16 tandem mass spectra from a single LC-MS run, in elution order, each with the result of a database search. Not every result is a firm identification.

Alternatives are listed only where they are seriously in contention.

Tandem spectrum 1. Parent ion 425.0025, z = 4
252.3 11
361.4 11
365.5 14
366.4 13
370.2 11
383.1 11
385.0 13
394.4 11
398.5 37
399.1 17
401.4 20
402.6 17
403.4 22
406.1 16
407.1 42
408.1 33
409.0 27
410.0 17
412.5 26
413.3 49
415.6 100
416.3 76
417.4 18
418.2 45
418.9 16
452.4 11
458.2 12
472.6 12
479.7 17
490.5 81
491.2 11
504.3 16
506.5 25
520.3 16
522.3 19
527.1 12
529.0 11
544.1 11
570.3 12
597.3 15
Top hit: no peptide assigned

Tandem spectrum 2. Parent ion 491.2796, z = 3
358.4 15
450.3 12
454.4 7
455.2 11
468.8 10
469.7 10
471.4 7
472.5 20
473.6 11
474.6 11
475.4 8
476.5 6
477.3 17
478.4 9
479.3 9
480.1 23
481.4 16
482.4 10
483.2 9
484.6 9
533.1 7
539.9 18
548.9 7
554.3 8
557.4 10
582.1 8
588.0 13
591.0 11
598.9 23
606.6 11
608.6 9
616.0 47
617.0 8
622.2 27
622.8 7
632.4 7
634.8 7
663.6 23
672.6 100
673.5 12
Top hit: unidentified

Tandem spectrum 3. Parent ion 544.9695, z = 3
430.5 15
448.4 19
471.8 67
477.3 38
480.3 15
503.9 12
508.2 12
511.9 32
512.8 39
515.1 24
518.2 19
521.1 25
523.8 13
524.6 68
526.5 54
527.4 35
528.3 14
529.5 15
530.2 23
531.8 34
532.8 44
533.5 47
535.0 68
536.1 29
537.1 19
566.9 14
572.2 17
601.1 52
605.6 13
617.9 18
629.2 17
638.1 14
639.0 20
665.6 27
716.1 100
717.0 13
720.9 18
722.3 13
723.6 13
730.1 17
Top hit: unknown

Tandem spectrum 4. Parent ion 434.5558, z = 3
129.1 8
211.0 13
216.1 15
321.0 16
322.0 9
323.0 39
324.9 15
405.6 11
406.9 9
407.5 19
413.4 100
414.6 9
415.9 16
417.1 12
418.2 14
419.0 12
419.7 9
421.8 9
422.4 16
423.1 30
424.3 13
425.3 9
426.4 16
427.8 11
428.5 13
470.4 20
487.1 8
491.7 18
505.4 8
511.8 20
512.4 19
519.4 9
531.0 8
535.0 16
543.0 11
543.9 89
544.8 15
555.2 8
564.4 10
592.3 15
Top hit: SKM[+15.9949]IYASSKDR [probable]
Calculated monoisotopic mass: 1300.6445 Da; Backbone bonds with an ion: 7 of 10
Fragment annotation:
216.1,b2
413.4,y7++
418.2,y3
470.4,y8++
505.4,y4
543.9,y9++
564.4,b10++
592.3,y5

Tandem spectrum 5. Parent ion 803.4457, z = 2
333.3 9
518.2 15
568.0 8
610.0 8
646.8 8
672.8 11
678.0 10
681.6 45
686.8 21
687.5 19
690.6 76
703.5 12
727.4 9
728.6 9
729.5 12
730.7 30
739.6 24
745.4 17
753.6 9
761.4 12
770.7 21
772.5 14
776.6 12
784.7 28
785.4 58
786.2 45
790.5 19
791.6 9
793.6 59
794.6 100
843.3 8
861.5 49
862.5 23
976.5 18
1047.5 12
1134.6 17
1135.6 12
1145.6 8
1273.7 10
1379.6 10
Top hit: LISGTSADASGKGKVSK [secure]
Calculated monoisotopic mass: 1604.8733 Da; Backbone bonds with an ion: 11 of 16
Fragment annotation:
333.3,y3
518.2,y5
568.0,y12++
610.0,y13-NH3++
646.8,y14++
681.6,y15-H2O++
690.6,y15++
703.5,y7
727.4,b8-H2O
745.4,b8
772.5,y8-H2O
790.5,y8
791.6,y8 M+1
794.6,precursor-H2O++
861.5,y9
862.5,y9 M+1
976.5,y10
1047.5,y11
1134.6,y12
1135.6,y12 M+1
1145.6,b13
1273.7,b14
1379.6,y15

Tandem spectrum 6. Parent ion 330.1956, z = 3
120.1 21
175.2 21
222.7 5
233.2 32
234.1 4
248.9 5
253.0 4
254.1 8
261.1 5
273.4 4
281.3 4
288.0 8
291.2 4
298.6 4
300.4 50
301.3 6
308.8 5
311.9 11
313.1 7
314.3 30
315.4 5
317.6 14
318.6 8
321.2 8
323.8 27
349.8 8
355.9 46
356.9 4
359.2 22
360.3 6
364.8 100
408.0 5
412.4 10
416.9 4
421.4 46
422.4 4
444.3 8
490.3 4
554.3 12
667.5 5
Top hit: FLKRPGDR [probable]
Calculated monoisotopic mass: 987.5614 Da; Backbone bonds with an ion: 5 of 7
Fragment annotation:
120.1,immonium F
175.2,y1
222.7,y4++
233.2,a2
261.1,b2
273.4,b4++
300.4,y5++
355.9,y6-H2O++
364.8,y6++
408.0,b7++
412.4,y7-H2O++
421.4,y7++
444.3,y4

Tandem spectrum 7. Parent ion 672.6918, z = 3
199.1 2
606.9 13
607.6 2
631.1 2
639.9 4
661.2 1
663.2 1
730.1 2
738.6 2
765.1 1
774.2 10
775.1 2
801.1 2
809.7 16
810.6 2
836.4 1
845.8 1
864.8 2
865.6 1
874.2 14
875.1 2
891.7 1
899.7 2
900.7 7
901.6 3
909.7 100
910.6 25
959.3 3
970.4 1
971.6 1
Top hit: VVAEAAQSGLGKESEVDKAK [probable]
Calculated monoisotopic mass: 2015.0535 Da; Backbone bonds with an ion: 5 of 19
Fragment annotation:
606.9,y18+++
639.9,y19+++
774.2,y15++
809.7,y16++
874.2,y17++
909.7,y18++
959.3,y19++

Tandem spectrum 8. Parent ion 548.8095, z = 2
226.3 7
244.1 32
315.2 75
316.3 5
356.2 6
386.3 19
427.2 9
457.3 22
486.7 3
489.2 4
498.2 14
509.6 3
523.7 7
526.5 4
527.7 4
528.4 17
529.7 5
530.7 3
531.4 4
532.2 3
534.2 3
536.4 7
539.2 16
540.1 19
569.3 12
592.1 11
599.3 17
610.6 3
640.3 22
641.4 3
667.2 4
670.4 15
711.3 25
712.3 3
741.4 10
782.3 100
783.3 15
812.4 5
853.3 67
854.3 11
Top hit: KRAAEAEPPK [outside chance]
Fragment annotation:
244.1,y2
356.2,b3
427.2,b4
540.1,precursor-H2O++
599.3,a6
670.4,y6
741.4,y7
812.4,y8
853.3,b8
854.3,b8 M+1

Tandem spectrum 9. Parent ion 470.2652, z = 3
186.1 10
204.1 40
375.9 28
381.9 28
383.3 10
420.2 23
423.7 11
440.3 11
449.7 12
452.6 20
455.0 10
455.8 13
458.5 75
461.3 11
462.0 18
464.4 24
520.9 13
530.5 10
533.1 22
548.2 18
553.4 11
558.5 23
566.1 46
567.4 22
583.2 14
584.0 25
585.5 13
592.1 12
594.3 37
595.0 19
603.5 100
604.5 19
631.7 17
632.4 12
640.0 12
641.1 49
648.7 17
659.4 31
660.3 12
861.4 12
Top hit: LLRFETTKSEGK [secure]
Calculated monoisotopic mass: 1407.7722 Da; Backbone bonds with an ion: 9 of 11
Fragment annotation:
186.1,y2-H2O
204.1,y2
375.9,y7++
383.3,b3
420.2,y4
440.3,y8++
464.4,precursor-H2O+++
548.2,y5
592.1,y10++
594.3,b10-H2O++
603.5,b10++
631.7,b11++
648.7,y11++
659.4,b5
660.3,b5 M+1
861.4,b7

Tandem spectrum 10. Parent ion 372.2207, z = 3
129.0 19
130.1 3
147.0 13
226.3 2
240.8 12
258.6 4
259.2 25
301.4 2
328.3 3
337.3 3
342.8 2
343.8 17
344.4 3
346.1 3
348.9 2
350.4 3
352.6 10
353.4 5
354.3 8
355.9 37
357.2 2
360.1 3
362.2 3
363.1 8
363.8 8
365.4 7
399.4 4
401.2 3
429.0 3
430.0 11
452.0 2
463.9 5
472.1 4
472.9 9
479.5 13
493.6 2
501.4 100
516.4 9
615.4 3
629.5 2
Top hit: no reliable match

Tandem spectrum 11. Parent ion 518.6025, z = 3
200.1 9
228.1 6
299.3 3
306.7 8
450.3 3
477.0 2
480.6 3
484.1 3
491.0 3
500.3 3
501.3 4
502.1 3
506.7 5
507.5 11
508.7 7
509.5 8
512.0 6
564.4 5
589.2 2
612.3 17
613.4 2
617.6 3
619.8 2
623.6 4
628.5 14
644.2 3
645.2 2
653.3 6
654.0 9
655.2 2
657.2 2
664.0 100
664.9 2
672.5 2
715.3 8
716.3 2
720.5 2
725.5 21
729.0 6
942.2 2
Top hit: NLAQIDATDPPRDK [secure]
Calculated monoisotopic mass: 1552.7845 Da; Backbone bonds with an ion: 7 of 13
Fragment annotation:
200.1,a2
228.1,b2
299.3,b3
306.7,y5++
450.3,y8++
507.5,y9++
564.4,y10++
612.3,y5
613.4,y5 M+1
628.5,y11++
664.0,y12++
720.5,y13++

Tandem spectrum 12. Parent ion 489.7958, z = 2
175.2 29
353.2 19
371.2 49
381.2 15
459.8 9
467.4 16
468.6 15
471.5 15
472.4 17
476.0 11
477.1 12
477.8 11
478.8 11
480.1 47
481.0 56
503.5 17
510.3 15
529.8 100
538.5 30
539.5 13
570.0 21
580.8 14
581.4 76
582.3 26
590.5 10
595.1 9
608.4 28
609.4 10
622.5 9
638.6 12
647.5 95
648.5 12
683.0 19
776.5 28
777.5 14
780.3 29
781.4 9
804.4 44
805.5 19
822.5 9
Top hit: [-17.0265]-QVAVARPVR [uncertain]
Fragment annotation:
175.2,y1
371.2,y3
381.2,b4
481.0,precursor-H2O++
510.3,y4-NH3
608.4,b6
609.4,b6 M+1
776.5,a8
804.4,b8
805.5,b8 M+1

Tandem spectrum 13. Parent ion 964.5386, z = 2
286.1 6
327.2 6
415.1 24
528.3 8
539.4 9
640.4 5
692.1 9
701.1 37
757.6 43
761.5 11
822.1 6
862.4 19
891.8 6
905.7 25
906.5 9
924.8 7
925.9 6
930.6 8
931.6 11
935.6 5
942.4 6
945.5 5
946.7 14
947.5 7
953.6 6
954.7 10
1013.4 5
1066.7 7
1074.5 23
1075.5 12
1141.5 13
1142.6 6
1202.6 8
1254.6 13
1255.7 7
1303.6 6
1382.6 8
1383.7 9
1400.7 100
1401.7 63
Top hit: [+42.0106]-GSVEIPTKVLTNTSAQIK [secure]
Calculated monoisotopic mass: 1927.0626 Da; Backbone bonds with an ion: 9 of 17
Fragment annotation:
286.1,b3
415.1,b4
528.3,b5
692.1,b13++ or y13-H2O++
701.1,y13++
757.6,y14++
761.5,y7
822.1,y15++
862.4,y8
935.6,b9-H2O
953.6,b9
1066.7,b10
1074.5,y10
1075.5,y10 M+1
1202.6,y11
1303.6,y12
1383.7,y13-NH3
1400.7,y13
1401.7,y13 M+1

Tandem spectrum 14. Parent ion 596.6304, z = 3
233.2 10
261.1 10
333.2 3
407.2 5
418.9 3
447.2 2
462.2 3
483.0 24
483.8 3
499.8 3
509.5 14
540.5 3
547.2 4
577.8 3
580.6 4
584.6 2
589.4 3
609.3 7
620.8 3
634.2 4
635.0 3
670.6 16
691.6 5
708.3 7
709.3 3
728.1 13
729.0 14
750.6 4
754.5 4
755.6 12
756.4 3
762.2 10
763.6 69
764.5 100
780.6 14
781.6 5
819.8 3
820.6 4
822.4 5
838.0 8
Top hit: unassigned

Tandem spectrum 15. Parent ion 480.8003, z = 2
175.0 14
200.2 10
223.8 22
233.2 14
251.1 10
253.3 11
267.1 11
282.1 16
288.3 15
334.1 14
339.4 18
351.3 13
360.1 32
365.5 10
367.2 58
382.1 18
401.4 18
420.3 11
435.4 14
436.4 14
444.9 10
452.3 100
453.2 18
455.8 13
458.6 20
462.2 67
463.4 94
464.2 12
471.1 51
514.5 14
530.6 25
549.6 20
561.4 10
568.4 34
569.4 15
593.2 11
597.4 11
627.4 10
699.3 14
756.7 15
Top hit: FGEILLLR [probable]
Calculated monoisotopic mass: 959.5804 Da; Backbone bonds with an ion: 5 of 7
Fragment annotation:
288.3,y2
334.1,b3
401.4,y3
514.5,y4
756.7,y6

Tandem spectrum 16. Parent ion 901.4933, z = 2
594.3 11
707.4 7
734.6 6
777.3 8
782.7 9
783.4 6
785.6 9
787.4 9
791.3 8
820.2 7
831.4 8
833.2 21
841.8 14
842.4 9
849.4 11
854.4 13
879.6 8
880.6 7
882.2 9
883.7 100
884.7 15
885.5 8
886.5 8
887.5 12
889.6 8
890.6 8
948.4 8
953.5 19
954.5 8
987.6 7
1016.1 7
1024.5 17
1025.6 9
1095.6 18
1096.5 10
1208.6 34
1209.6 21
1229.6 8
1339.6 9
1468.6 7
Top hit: ALKAANGDIVAAIMELTT [secure]
Calculated monoisotopic mass: 1800.9655 Da; Backbone bonds with an ion: 8 of 17
Fragment annotation:
594.3,y5
707.4,y6
791.3,b16++
831.4,y8-H2O
849.4,y8
854.4,b9
948.4,y9
953.5,b10
954.5,b10 M+1
1024.5,b11
1025.6,b11 M+1
1095.6,b12
1096.5,b12 M+1
1208.6,b13
1209.6,b13 M+1
1339.6,b14
1468.6,b15

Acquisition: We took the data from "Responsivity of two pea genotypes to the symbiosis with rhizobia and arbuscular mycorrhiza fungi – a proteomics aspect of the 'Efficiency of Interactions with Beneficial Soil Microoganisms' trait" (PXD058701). Sample source (organism): Lathyrus oleraceus. Sample conditions: strain: k-8274 (cv. Vendevil, highly responsive); material: root; treatment: Rhizobium leguminosarum bv. viciae RCAM 1026 + arbuscular mycorrhizal fungi; time: 4 weeks growth; medium: non-sterile soil. Protease used: trypsin. MS/MS on LTQ Orbitrap, fragmentation by CID. Low-resolution MS/MS; allow 0.5 m/z on fragment masses.